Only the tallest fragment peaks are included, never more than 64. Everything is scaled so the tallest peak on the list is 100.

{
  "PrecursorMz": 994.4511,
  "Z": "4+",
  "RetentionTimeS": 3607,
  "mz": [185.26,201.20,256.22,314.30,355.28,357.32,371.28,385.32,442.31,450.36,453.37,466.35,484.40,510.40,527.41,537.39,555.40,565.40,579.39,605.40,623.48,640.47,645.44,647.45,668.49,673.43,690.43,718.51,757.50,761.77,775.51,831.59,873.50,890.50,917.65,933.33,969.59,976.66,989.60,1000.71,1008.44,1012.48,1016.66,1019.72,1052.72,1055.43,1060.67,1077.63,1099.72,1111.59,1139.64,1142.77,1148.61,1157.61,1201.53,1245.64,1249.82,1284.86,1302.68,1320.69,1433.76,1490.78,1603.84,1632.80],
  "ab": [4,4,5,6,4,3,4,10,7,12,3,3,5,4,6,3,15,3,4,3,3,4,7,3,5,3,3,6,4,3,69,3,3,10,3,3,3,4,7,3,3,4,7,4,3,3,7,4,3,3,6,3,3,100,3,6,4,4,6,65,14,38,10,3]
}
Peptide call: SLPNRYWVPEGGFEPQEELGGEEEPAGEMDPEMLR - 0.90
PTMs: none | Error: -0.6 ppm | Explained intensity: 9% | Protein: ProSAAS (PCSK1N, A0A6J0VAV9) | Protein positions: 244-278 | Observed mass: 3973.775 Da
Peaks accounted for: y5 645.44; y9 1077.63; y10 1148.61; y11 1245.64; y11++ 623.48; b2 201.20; b7 917.65; b8 1016.66; y7-H2O 873.50; b7-H2O++ 450.36

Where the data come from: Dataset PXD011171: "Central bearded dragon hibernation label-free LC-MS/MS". Species of origin: Pogona vitticeps. Peptides were produced with trypsin as the protease. Measured on Orbitrap Fusion Lumos. MS2 resolution: low (0.5 m/z tolerance).